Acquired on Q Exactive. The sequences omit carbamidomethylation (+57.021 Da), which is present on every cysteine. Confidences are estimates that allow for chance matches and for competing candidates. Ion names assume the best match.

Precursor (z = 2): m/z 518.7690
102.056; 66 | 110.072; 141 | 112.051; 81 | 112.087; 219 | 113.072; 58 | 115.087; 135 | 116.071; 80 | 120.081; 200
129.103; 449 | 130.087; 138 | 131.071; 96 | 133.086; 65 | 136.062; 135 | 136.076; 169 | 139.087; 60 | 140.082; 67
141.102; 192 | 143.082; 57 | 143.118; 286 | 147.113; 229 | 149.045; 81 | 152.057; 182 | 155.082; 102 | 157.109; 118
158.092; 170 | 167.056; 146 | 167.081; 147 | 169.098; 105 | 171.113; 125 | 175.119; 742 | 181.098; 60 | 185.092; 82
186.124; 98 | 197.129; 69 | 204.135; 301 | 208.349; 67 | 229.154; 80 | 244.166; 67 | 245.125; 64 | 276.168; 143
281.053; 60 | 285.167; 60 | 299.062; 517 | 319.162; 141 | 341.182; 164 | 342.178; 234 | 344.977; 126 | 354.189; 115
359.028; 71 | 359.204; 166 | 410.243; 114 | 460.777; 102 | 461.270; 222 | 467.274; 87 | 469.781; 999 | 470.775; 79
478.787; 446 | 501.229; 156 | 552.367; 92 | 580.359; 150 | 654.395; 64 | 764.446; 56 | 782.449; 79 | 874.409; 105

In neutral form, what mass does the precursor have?
Result 1035.523 Da; calc: (m/z − 1.00728) × 2.

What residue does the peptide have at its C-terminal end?
Arginine [R].

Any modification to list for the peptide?
Yes, record phosphorylation on S3.

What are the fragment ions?
175.119 (y1 +R), 359.204 (y3 +PS), 285.167 (b2 +RQ), 157.109 (y1-H2O), 158.092 (y1-NH3), 245.125 (y2-NH3), 341.182 (y3-H2O), 342.178 (y3-NH3), 654.395 (y6-H3PO4), 782.449 (y7-H3PO4), 354.189 (b3-H3PO4), 467.274 (b4-H3PO4), 580.359 (b5-H3PO4), 764.446 (b7-H3PO4), 469.781 (parent-H3PO4++), 112.087 (Imm-R-NH3)

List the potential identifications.
1. RQS[+79.9663]LLPSR (almost certain)

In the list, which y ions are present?
y1 and y3.

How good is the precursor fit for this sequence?
Since the calculated m/z is 518.7686, the error works out to +0.8 ppm.

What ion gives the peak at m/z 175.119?
The peak at m/z 175.119 comes from y1, that is, the last residue (R), charge 1+.

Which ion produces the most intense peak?
m/z 469.781: parent-H3PO4++, the whole peptide after loss of phosphoric acid.